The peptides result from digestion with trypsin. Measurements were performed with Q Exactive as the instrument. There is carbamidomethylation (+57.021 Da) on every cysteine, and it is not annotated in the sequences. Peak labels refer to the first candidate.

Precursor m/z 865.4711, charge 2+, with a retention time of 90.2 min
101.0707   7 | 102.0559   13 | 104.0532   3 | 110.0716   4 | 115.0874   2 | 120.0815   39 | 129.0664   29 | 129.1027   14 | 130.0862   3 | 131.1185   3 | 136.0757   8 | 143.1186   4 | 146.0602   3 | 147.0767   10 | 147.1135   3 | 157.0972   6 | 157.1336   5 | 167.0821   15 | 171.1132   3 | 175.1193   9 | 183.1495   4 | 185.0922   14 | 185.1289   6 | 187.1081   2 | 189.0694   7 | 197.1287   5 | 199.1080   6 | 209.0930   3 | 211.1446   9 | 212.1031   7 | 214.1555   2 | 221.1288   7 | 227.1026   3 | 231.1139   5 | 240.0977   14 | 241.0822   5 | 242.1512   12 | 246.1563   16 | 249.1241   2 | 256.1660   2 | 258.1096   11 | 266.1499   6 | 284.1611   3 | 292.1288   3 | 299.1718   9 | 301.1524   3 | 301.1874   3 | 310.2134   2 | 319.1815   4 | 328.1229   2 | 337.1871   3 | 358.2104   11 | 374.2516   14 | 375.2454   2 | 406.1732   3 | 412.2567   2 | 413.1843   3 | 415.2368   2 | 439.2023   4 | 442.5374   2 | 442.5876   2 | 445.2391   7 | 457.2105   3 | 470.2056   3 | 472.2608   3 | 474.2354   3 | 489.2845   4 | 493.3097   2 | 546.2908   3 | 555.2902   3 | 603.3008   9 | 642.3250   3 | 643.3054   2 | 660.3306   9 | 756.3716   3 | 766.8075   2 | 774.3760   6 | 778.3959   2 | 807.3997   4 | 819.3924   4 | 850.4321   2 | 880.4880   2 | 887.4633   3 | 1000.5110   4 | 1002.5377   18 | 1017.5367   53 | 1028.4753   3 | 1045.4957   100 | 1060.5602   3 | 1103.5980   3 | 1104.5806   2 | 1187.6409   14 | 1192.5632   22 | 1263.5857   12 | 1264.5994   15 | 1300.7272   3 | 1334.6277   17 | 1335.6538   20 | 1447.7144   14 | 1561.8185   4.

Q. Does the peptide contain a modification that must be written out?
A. No reportable modification.

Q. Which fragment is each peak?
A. 1017.5367 -> y(9); 120.0815 -> immonium F; 1187.6409 -> y(11); 129.1027 -> y(1)-H2O; 358.2104 -> y(3); 299.1718 -> GLQ internal; 660.3306 -> y(6); 101.0707 -> immonium Q; 189.0694 -> b(2); 445.2391 -> y(4); 807.3997 -> y(7); 1000.5110 -> y(9)-NH3; 546.2908 -> y(5); 642.3250 -> y(6)-H2O; 1300.7272 -> y(12); 147.1135 -> y(1); 130.0862 -> y(1)-NH3; 104.0532 -> immonium M; 413.1843 -> b(4)-NH3; 643.3054 -> y(6)-NH3; 412.2567 -> GLQL internal

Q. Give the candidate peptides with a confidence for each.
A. MGLQLGIPLFNTSPNK
Probability: 0.99
Also possible: none found

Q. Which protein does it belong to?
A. Outer membrane protein beta-barrel domain-containing protein (HMPREF9195_00935, A0AA87NTI6, Treponema medium), residues 54 to 69.

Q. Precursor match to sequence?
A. The m/z calculates to 865.4689, so the error is +2.5 ppm.